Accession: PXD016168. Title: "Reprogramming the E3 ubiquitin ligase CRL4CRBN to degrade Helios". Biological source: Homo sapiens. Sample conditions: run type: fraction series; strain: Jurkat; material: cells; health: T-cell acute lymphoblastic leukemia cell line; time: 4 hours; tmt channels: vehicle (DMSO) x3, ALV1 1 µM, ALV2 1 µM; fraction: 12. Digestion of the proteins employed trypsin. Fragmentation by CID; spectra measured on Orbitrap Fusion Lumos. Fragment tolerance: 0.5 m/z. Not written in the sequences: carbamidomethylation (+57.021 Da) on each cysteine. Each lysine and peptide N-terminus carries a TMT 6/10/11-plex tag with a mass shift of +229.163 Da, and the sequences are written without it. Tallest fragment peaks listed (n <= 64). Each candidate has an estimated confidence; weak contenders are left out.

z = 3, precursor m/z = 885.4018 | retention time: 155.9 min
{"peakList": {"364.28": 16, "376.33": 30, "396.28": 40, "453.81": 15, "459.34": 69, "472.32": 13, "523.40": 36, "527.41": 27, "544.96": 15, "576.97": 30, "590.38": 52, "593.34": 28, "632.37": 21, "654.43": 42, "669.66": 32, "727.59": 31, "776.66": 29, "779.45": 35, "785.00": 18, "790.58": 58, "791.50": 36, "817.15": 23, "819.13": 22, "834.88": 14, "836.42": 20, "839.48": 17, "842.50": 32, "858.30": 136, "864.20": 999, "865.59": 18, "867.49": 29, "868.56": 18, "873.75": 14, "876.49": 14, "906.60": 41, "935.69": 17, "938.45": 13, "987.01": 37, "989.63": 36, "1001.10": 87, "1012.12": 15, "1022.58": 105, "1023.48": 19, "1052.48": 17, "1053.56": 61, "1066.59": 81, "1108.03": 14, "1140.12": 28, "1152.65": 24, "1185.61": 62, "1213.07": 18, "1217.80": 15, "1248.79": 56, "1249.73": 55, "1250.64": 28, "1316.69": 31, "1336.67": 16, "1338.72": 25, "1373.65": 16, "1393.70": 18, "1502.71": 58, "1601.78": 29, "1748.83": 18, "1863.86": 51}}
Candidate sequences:
* NQCFGGEYMGEVFDHMM[Oxidation]K | 95%
Monoisotopic mass: 2653.1839 Da
Precursor error: -0.1 ppm
Explained intensity: 35%
Cleavages seen: 15 of 17
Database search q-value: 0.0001
Neutral mass: 2653.184 Da
Explained peaks:
376.33 y1
396.28 y4^2
472.32 b2
523.40 y2
527.41 y6^2
576.97 y7^2
593.34 b8^2
632.37 b3
654.43 y3
779.45 b4
817.15 y11^2
836.42 b5
906.60 y5
1001.10 b15^2
1022.58 b7
1023.48 b7 13C
1053.56 y6
1066.59 b16^2
1140.12 b17^2
1152.65 y7
1185.61 b8
1316.69 b9
1338.72 y9
1373.65 b10
1502.71 b11
1601.78 b12
1748.83 b13
1863.86 b14